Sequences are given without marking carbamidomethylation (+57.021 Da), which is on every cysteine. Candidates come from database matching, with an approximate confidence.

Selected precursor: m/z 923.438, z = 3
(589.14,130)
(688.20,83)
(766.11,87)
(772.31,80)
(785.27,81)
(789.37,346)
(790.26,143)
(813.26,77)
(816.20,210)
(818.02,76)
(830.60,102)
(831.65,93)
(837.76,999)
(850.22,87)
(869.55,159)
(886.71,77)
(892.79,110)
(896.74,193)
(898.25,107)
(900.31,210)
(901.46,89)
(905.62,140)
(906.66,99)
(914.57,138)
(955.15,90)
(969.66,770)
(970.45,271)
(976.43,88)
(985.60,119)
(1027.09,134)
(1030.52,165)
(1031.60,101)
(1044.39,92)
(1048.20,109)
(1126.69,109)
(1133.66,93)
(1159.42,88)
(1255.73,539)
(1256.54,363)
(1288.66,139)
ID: no reliable match

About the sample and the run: Proteins were cut into peptides with trypsin. Fragmentation used: CID. Fragment masses are of low resolution, good to about 0.5 m/z.